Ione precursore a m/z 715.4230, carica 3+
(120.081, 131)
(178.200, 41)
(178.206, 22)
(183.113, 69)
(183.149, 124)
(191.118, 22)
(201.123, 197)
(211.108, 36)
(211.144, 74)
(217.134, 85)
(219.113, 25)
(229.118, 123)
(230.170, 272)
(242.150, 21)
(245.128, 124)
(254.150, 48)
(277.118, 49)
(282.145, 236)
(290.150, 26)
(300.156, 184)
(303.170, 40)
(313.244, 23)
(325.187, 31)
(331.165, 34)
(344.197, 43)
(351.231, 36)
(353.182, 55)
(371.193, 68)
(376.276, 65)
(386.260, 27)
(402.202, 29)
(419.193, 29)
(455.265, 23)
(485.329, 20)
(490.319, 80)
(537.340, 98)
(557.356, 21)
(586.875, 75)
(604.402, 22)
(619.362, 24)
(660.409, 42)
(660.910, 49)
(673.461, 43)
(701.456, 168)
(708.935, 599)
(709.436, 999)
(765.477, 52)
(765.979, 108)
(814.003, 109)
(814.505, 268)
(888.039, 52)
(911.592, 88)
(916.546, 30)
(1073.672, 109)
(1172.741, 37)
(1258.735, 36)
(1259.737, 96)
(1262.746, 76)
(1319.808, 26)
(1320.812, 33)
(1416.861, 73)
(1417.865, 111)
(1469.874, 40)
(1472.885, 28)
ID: EVAAFPLPFVK[+229.1629]PENK[+229.1629] (secure)
Chemical formula: C97[13C]8H164N20[15N]2O25
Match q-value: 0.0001
Taxon: Mus musculus
Stretches of unproven order: E1-V2, K11-P12
Peak labels:
709.44,y8++ isotope
708.94,y8++
230.17,intact tag
282.15,b3-H2O
201.12,a2
300.16,b3
701.46,internal PFVK[+229.1629]
120.08,immonium F
183.15,internal PL-CO
245.13,internal FP
229.12,b2
1417.87,y8 isotope
1073.67,y5
814.00,y10++
537.34,y5++
911.59,internal PLPFVK[+229.1629]
217.13,internal FP-CO
490.32,y2
586.88,y6++
211.14,internal PL
1416.86,y8
371.19,b4
376.28,y1
353.18,b4-H2O
765.48,y9++
660.91,y7++ isotope
344.20,internal PFV
660.41,y7++
1172.74,y6
211.11,b2-H2O
1320.81,y7 isotope
290.15,internal AAF
1319.81,y7
219.11,internal AF
619.36,y3
455.27,internal FPLP
191.12,internal AF-CO
604.40,internal FVK[+229.1629]
242.15,internal VAA

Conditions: Source organism: Mus musculus. Sample details: run type: fraction series; material: liver; genotype: Hlcs floxed; time: 24 h fasted; tmt mix: eGFP-injected control and iCre-injected Hlcs liver knockout; fraction: 10. The protease used was trypsin. Data were collected with HCD fragmentation on Orbitrap Fusion Lumos.